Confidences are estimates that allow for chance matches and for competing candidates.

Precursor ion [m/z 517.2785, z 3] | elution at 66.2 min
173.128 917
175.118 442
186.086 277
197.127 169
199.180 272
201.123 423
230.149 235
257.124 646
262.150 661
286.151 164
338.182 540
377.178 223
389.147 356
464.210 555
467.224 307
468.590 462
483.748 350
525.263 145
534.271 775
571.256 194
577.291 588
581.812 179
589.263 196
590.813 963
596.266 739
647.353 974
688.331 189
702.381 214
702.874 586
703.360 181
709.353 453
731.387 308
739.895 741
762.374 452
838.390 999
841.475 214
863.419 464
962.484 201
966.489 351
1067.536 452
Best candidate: AGQLLTKELEEYR (high, 99%)
Theoretical neutral mass: 1548.8148 Da
Neutral mass: 1548.814 Da
Fragment ions:
175.118 y1
186.086 GQ internal
230.149 TK internal
257.124 b3
338.182 y2
467.224 y3
483.748 y7^2+
525.263 y8-H2O^2+
534.271 y8^2+
581.812 y9-H2O^2+
590.813 y9^2+
596.266 y4
647.353 y10^2+
702.381 y11-H2O^2+
702.874 y11-NH3^2+
709.353 y5
731.387 y12-NH3^2+
739.895 y12^2+
838.390 y6
841.475 b8
966.489 y7
1067.536 y8

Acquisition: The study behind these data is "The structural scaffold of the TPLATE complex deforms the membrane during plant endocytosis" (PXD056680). The sample comes from Arabidopsis thaliana. The enzyme used for digestion was trypsin.